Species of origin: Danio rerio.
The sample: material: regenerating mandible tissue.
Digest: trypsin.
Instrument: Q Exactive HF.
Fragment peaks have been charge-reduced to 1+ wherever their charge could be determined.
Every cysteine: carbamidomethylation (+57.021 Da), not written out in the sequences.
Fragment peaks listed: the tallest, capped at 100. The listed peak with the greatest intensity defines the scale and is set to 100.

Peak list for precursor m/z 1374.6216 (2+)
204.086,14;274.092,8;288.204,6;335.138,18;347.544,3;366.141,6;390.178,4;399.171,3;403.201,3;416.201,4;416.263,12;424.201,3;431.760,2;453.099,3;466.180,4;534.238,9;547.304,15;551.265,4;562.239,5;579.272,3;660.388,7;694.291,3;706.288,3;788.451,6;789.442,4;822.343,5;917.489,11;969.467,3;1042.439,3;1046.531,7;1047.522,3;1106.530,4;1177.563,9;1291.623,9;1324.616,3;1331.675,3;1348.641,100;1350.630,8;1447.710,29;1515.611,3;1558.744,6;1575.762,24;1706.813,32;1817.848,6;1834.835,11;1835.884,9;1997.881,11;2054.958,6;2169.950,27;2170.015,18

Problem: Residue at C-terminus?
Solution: Arginine, written R.

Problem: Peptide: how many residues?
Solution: It contains 23 residues.

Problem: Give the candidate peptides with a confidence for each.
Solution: YGNMLN(+0.98)GYQMQVGNMEEQLMQLR
Confidence: 99%

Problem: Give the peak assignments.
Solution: 288.204 is y(2) | 416.263 is y(3) | 547.304 is y(4) | 660.388 is y(5) | 788.451 is y(6) | 917.489 is y(7) | 1046.531 is y(8) | 1177.563 is y(9) | 1291.623 is y(10) | 1348.641 is y(11) | 1447.710 is y(12) | 1575.762 is y(13) | 1706.813 is y(14) | 2054.958 is y(17) | 2169.950 is y(18) | 335.138 is b(3) | 466.180 is b(4) | 694.291 is b(6) | 1042.439 is b(9) | 1558.744 is y(13)-17 | 1817.848 is y(15)-17 | 562.239 is b(5)-17 | 416.201 is int(GNML)

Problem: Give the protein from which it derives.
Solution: Keratin 91 (krt91, Q6DHB6), residues 354 to 376.